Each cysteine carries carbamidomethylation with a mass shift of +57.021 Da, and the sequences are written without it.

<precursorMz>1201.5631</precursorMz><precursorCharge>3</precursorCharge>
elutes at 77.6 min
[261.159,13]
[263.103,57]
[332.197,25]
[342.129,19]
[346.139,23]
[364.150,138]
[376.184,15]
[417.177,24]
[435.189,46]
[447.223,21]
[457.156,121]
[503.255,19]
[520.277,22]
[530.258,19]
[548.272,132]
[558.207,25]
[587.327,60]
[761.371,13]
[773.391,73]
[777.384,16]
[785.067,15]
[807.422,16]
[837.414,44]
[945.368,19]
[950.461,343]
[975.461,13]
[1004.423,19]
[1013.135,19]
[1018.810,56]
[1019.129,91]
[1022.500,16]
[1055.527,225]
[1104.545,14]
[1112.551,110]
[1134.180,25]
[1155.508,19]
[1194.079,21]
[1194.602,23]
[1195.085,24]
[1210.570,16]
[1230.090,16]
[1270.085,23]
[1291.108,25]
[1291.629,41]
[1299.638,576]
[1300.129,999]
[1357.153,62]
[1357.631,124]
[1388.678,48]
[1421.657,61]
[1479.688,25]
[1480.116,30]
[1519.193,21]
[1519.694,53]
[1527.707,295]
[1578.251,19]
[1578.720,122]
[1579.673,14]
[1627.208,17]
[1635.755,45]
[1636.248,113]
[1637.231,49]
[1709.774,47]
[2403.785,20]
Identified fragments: int IF (261.159) | int FD (263.103) | b3+ (332.197) | int PDE (342.129) | int FDT-H2O (346.139) | int FDT (364.150) | int IFD (376.184) | b4+ (447.223) | int PDED (457.156) | a5+ (520.277) | b5-H2O+ (530.258) | b5+ (548.272) | y6+ (587.327) | y8+ (773.391) | y16++ (837.414) | y18++ (950.461) | b9+ (1004.423) | y20++ (1055.527) | y21++ (1112.551) | y22++ (1194.079) | y24-NH3++ (1291.108) | y13+ (1291.629) | y24++ (1299.638) | y24++ iso1 (1300.129) | y25++ (1357.153) | y14+ (1388.678) | y26++ (1421.657) | y28-NH3++ (1519.193) | y28-NH3++ iso1 (1519.694) | y28++ (1527.707) | y29++ (1578.251) | y30-NH3++ (1627.208) | y30++ (1635.755) | y30++ iso1 (1636.248)
Top candidate: AIFDTPDEDPNYNPLPEERPGGFAWGEGQRLGG via the M+1 peak (good)
Mods: none; Molecular formula: C160H229N43O53; Theoretical neutral mass: 3600.6546 Da; Share of listed intensity explained: 80%; Cleavages seen: 15 of 32; Protein's organism: Homo sapiens; Residues whose order the peaks leave open: A1-F3, P6-D7, P10-N11, P14-L15, P16-E17, E18-R19, G21-W25, G26-E27, G28-G33

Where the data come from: The biological material was derived from Homo sapiens. The sample: strain: U2OS; treatment: untreated; time: 0 h; extract: His10-SUMO-2 conjugate purification (denaturing). The technique used to fragment the peptides was HCD.